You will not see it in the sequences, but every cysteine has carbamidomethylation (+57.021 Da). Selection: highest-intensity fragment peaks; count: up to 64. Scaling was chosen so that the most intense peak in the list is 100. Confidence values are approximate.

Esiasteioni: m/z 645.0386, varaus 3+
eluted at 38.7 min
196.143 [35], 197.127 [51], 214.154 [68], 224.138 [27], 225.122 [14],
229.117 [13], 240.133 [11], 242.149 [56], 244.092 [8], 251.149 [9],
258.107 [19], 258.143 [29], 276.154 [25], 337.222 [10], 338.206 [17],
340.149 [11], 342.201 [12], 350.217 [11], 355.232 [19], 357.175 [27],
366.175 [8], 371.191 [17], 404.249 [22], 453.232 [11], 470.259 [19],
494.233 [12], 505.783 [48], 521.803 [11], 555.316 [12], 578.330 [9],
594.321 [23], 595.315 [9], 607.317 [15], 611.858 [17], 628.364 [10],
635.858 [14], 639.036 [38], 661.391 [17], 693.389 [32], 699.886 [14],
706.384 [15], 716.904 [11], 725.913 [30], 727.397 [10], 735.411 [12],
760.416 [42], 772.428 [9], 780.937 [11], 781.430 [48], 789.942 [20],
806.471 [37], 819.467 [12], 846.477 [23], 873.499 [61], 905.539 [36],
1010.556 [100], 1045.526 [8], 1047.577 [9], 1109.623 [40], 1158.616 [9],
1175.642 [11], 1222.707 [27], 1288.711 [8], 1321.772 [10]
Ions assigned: 214.154 -> a2, 224.138 -> b2-H2O, 225.122 -> b2-NH3, 229.117 -> int(EV), 242.149 -> b2, 244.092 -> int(DQ), 251.149 -> int(HL), 258.107 -> int(QE), 258.143 -> y2-H2O, 276.154 -> y2, 337.222 -> b3-H2O, 338.206 -> b3-NH3, 342.201 -> int(EVL), 350.217 -> int(LVH), 355.232 -> b3, 357.175 -> int(QEV), 366.175 -> int(HLD), 371.191 -> int(LQE), 404.249 -> y3, 470.259 -> int(LQEV), 494.233 -> int(HLDQ), 505.783 -> y8²⁺, 521.803 -> b9-H2O²⁺, 555.316 -> y9²⁺, 594.321 -> b5-H2O, 611.858 -> y10²⁺, 628.364 -> y5-NH3, 635.858 -> b11-H2O²⁺, 639.036 -> parent-H2O³⁺, 661.391 -> y11²⁺, 693.389 -> b6-H2O, 699.886 -> b12-H2O²⁺, 716.904 -> y12-H2O²⁺, 725.913 -> y12²⁺, 760.416 -> y6, 780.937 -> y13-H2O²⁺, 781.430 -> y13-NH3²⁺, 789.942 -> y13²⁺, 806.471 -> b7-H2O, 846.477 -> y14²⁺, 873.499 -> y7, 905.539 -> b8-H2O, 1010.556 -> y8, 1109.623 -> y9, 1222.707 -> y10, 1288.711 -> b11, 1321.772 -> y11
Possible identities:
1. QLLQEVLVHLDQLKEK, almost certain
Modified residues: none | Chemical formula: C87H149N23O26 | Calculated mass: 1932.1044 Da | Intensity explained: 83% | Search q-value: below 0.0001 | Neutral mass: 1932.094 Da | Order taken from the database: Q1-L2, Q12-L13, E15-K16

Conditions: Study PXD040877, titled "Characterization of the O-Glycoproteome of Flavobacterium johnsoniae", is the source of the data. Sample species: Flavobacterium johnsoniae UW101. The sample: strain: UW101; material: soluble fraction; extract: SDS-PAGE gel bands, trypsin digest. Proteins were cut into peptides with trypsin. Acquired on Orbitrap Fusion Lumos.